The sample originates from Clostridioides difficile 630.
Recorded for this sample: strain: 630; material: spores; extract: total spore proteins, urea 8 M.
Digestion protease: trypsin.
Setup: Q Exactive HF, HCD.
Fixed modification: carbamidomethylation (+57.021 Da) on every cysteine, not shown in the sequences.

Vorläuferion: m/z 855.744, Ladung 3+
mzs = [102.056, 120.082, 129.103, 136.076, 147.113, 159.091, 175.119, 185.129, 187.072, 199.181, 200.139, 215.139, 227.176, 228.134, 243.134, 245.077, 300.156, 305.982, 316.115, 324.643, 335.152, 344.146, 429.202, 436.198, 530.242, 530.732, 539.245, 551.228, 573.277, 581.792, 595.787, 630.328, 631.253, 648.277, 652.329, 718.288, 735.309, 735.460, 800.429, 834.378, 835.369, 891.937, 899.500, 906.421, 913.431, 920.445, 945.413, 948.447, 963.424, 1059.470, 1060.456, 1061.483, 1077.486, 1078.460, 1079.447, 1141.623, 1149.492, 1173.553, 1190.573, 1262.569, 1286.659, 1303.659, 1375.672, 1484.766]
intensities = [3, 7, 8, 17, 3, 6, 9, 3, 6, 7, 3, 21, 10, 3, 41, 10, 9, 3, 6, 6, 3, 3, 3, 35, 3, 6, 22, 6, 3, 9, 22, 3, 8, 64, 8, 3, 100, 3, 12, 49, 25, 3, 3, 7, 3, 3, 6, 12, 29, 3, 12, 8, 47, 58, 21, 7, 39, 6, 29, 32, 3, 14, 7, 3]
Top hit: IEFGKDSEGNIILADEVSPDTCR
ID confidence: very strong
Mods: only the fixed ones; Calculated mass: 2564.2064 Da; Intensity explained: 79%; Backbone bonds with an ion: 14 of 22; Protein match: Phosphoribosylaminoimidazole-succinocarboxamide synthase (purC, Q18CV5); Location: 174-196; Organism: Clostridioides difficile; Measured neutral mass: 2564.210 Da; Order not shown by the fragments: I1-E2, F3-E8, G9-N10, D15-E16
Peak annotations:
- y6, 735.31
- y5, 648.28
- y9, 1078.46
- y7, 834.38
- b10, 1077.49
- b2, 243.13
- y10, 1149.49
- y3, 436.20
- y11, 1262.57
- b11, 1190.57
- b10++, 539.25
- b11++, 595.79
- a2, 215.14
- b12, 1303.66
- b10-NH3, 1060.46
- int. II, 227.18
- int. DE, 245.08
- y1, 175.12
- int. LAD, 300.16
- b12++, 652.33
- y5-NH3, 631.25
- b8, 906.42
- int. II-CO, 199.18
- imm. F, 120.08
- y12, 1375.67
- int. ADE, 316.12
- b10-NH3++, 530.73
- y5++, 324.64
- b11-NH3, 1173.55
- int. EG, 187.07
- y4, 551.23
- int. NI, 228.13
- imm. E, 102.06
- b10-H2O++, 530.24
- int. DEV, 344.15
- y6-NH3, 718.29
- b10-H2O, 1059.47
- y2, 335.15
- int. LA, 185.13
- int. NI-CO, 200.14